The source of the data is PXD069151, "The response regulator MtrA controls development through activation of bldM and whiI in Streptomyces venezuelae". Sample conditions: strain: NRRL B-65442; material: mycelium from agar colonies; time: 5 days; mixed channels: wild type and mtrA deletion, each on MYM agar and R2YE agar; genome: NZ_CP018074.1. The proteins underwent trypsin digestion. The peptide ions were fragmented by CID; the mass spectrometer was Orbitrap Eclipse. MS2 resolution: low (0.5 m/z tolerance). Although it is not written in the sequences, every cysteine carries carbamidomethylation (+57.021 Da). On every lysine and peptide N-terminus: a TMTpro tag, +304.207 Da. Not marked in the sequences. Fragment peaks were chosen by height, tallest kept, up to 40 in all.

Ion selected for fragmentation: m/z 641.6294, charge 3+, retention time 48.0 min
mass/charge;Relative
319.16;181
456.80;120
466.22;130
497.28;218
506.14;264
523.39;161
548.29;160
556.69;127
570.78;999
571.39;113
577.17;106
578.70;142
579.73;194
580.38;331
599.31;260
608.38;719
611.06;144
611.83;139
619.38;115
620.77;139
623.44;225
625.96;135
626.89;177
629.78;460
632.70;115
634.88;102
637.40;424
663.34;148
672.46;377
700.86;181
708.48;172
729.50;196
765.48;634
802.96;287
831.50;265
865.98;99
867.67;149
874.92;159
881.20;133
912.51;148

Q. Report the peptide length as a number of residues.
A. 19 residues long.

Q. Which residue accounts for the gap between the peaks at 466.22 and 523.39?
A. Gap of 57.17 observed, consistent with residue mass 57.02 for glycine (G).

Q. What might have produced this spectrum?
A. SSCGGGGGSFGAGGGFGSR
Confidence in the match: 0.99

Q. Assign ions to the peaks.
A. 319.16 (y3 or y7++), 456.80 (y10++), 466.22 (y4), 497.28 (b9-H2O++), 523.39 (y5), 570.78 (b10-H2O++), 580.38 (y6), 608.38 (b11++), 619.38 (y7-H2O), 637.40 (y7), 672.46 (b13++), 700.86 (b14++), 708.48 (y8), 729.50 (b15++), 765.48 (y9), 802.96 (b16++), 831.50 (b17++), 865.98 (b18-H2O++), 874.92 (b18++), 912.51 (y10)

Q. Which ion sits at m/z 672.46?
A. Identity of m/z 672.46: b13++ - the first 13 residues (SSCGGGGGSFGAG), charge 2+.

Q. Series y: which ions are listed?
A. y4, y5, y6, y7, y8, y9 and y10.

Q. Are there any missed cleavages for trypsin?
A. Missed sites: 0.

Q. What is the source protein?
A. Keratin, type II cytoskeletal 1 (KRT1, P04264, Homo sapiens), residues 47 to 65.